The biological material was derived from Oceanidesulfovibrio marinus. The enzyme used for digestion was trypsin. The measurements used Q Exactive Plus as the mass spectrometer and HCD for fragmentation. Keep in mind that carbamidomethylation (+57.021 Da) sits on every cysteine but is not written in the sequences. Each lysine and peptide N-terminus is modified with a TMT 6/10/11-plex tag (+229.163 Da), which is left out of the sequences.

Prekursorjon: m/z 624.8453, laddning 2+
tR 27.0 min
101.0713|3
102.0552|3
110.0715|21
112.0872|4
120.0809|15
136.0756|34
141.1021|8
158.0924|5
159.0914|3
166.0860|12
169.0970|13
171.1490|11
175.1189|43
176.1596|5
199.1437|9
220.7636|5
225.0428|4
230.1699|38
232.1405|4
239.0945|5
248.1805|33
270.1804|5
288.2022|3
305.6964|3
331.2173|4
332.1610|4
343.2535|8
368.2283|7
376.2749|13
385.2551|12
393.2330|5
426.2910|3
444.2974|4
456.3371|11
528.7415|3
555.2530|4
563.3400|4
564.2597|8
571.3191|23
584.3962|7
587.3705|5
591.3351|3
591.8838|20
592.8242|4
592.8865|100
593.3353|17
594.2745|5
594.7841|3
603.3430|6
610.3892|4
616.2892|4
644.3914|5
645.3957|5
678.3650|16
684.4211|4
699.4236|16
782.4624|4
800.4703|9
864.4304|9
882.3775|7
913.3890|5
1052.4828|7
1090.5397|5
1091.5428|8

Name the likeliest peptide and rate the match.
YGLN[Deamidated]GEPIR
Chance of being right: 99%
Runners-up: -

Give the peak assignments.
| m/z | ion |
|---|---|
| 102.0552 | E immonium |
| 112.0872 | R-NH3 immonium |
| 136.0756 | Y immonium |
| 158.0924 | y1-NH3 |
| 175.1189 | y1 |
| 230.1699 | whole tag |
| 288.2022 | y2 |
| 368.2283 | y3-NH3 |
| 385.2551 | y3 |
| 393.2330 | b1 |
| 563.3400 | b3 |
| 571.3191 | y5 |
| 678.3650 | b4 |
| 864.4304 | b6 |

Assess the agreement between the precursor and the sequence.
Theory gives m/z 624.8429; the error is then +3.8 ppm.

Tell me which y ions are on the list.
y1, y2, y3 and y5.